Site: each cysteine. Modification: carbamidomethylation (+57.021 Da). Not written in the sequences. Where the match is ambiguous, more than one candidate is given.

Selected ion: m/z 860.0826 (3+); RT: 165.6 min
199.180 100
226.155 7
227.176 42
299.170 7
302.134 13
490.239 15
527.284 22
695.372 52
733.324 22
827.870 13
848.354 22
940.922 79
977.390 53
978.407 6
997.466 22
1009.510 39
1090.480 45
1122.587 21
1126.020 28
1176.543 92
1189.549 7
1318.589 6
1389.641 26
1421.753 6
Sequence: LLTGAELPEHQAEVIEDQDWER
P(correct): 0.60
Competing matches: LLTADALPEHQAEVIEDQDWER (confidence 0.30)
The evidence is split between these peptides.
Fragment matches, taking the likeliest candidate:
  490.24 y3
  733.32 y5
  848.35 y6
  977.39 y7
  1090.48 y8
  1189.55 y9
  1318.59 y10
  1389.64 y11
  827.87 y13++
  940.92 y15++
  997.47 y16++
  1126.02 y19++
  1176.54 y20++
  227.18 b2
  199.18 a2

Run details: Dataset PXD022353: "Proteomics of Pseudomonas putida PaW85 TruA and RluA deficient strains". The sample under study is from Pseudomonas putida KT2440. Experimental condition: strain: PaW85 (KT2440 isogenic); material: whole cells; genotype: rluA deletion; medium: M9 glucose + casamino acids; time: mid-log phase. The digestion used trypsin. Data acquired on LTQ Orbitrap XL.